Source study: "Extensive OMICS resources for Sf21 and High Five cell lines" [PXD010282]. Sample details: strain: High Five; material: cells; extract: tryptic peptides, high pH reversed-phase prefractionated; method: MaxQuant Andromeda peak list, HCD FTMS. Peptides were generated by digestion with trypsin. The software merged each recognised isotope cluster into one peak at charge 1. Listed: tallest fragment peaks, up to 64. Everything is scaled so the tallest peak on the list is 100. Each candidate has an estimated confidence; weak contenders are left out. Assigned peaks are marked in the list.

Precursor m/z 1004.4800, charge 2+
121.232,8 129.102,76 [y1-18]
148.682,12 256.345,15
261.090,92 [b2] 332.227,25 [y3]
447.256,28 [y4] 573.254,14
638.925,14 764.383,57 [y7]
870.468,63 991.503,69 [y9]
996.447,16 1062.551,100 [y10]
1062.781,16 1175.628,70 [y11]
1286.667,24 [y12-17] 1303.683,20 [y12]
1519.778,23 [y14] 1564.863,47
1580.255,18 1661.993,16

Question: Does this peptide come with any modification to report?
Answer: Modified: yes (deamidation on N15).

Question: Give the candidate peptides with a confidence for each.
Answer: MELDSEQLANLSTEN(deam)GKK
Conf.: 0.98
Alternatives: nothing close

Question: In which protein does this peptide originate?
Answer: Elongation factor Ts, mitochondrial (LOC113493195, A0A7E5VEY4, Trichoplusia ni), residues 165 to 182.

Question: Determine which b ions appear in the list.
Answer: b2.

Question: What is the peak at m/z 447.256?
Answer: The peak at m/z 447.256 comes from y4, that is, the last 4 residues (NGKK), charge 1+.

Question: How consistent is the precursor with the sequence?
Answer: The calculated m/z is 1004.4806, so the error is -0.6 ppm.